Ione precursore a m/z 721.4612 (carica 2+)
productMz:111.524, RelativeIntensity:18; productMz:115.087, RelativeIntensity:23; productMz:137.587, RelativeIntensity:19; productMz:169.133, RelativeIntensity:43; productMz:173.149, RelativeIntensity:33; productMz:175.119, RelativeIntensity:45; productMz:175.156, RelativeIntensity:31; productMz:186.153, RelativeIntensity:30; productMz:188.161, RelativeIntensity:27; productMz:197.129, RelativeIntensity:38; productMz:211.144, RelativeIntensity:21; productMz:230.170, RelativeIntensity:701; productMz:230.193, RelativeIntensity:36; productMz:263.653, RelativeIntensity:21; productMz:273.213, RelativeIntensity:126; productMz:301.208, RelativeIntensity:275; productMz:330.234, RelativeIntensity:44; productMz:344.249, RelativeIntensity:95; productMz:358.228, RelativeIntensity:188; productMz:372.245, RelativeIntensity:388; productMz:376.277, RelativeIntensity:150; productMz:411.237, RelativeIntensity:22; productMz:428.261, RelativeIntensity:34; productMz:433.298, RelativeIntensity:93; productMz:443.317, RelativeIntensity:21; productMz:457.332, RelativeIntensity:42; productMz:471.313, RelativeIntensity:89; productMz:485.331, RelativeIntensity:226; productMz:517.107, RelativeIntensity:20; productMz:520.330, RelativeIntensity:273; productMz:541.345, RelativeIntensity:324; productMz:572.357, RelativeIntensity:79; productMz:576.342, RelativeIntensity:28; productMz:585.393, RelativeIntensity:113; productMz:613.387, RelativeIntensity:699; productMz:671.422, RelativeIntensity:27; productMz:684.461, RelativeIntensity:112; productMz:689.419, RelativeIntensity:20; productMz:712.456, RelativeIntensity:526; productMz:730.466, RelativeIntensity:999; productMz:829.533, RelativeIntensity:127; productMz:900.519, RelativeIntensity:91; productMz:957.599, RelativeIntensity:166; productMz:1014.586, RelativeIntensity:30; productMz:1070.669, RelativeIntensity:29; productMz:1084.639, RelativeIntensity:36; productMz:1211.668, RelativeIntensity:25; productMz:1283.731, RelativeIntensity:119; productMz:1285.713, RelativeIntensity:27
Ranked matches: {"[TMT6plex]-AALGAVPISGK[TMT6plex]": "very strong"}
Modified residues: a TMT 6/10/11-plex tag on the N-terminus and a TMT 6/10/11-plex tag on K11 | Mass error: +0.6 ppm | Cleavages seen: 8 of 10 | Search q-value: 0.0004 | Protein match: Tyrosine-protein kinase ABL2 (ABL2, P42684) | Order not fixed by the main ion series: G4-A5, P7-I8
Explained peaks: 169.133 [internal VP-CO]; 197.129 [internal VP]; 211.144 [internal PI]; 230.170 [tag ion]; 273.213 [a1]; 301.208 [b1]; 344.249 [a2]; 372.245 [b2]; 376.277 [y1]; 433.298 [y2]; 457.332 [a3]; 485.331 [b3]; 520.330 [y3]; 585.393 [a5]; 613.387 [b5]; 684.461 [a6]; 712.456 [b6]; 730.466 [y5]; 829.533 [y6]; 957.599 [y8]; 1070.669 [y9]

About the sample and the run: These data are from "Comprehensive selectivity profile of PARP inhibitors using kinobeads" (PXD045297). Sample source (organism): Homo sapiens. Sample conditions: material: lysate mix of HEK293, K-562, HepG2 cells and placenta; method: kinobeads pull-down, TMT labelled. The peptides result from digestion with trypsin.